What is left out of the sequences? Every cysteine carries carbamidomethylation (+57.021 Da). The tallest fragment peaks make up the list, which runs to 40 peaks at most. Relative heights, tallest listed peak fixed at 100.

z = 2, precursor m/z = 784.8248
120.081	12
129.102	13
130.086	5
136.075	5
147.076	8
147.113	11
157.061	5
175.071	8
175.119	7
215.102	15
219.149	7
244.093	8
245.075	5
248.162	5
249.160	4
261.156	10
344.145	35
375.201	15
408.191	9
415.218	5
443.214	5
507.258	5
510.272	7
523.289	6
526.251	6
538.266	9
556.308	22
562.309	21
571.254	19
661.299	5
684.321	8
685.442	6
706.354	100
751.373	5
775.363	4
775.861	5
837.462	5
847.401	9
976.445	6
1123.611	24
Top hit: SSSSDEEYIYM[Oxidation]NK
How sure: 0.99
Protein match: Actin filament-associated protein 1-like 2 (AFAP1L2, Q8N4X5)
Location: 47-59
Protein's organism: Homo sapiens
Order taken from the database: S3-E6, Y8-I9
Ion assignments: 147.113 is y(1), 261.156 is y(2), 408.191 is y(3), 571.254 is y(4), 847.401 is y(6), 976.445 is y(7), 175.071 is b(2), 129.102 is y(1)-18, 130.086 is y(1)-17, 507.258 is y(4)-64, 157.061 is b(2)-18, 244.093 is b(3)-18, 147.076 is a(2), 136.075 is imm. Y
Likely interfering peptide: VDEVPDGAVKPPTNK/2 at m/z 783.41, with 215.102 is b(2), 344.145 is b(3), 443.214 is b(4), 556.308 is y(5), 1123.611 is y(11)

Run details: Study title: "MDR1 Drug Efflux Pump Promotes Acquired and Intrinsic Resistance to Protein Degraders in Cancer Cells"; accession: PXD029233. This sample is of Homo sapiens origin. Sample conditions: strain: SUM159; material: cancer cells; resistance: MZ1-resistant; extract: total proteome. Protease used: trypsin. Method used for fragmentation: HCD.